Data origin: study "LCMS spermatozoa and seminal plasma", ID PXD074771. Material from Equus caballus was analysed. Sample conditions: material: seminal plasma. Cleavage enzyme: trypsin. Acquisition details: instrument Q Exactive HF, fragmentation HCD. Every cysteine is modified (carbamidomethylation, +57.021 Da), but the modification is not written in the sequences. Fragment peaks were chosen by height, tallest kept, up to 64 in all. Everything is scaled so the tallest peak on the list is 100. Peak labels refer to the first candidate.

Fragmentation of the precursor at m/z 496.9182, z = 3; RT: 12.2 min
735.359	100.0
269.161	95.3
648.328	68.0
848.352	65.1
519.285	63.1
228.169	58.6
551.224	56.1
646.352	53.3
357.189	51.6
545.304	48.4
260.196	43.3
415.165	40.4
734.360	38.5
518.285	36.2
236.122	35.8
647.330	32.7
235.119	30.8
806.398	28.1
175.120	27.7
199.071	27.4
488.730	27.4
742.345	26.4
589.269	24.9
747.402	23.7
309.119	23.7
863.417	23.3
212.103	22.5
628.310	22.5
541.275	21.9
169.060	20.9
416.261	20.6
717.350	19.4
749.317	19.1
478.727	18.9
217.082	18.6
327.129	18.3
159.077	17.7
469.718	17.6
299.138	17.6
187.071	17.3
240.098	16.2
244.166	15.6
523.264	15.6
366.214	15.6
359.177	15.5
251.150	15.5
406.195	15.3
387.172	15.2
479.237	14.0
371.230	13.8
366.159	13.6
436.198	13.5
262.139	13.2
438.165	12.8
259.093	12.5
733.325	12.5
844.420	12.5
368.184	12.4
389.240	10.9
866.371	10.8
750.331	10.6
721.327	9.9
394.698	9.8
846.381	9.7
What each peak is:
  175.120 y1
  416.261 y3
  545.304 y4
  646.352 y5
  747.402 y6
  357.189 b3
  541.275 b5
  628.310 b6
  742.345 b7
  844.420 y7-NH3
  523.264 b5-H2O
  262.139 b5-H2O²⁺
Candidates, best first:
  RAEPSSNTTEQIR (99%)
Modified residues: none
Elemental formula: C59H101N21O24
Calculated mass: 1487.7328 Da
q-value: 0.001
From protein: Superoxide dismutase [Cu-Zn] (SOD3, A0A9L0SUY6)
Position in protein: 76-88
Taxon: Equus caballus
Stretches of unproven order: R1-E3, P4-S5, Q11-I12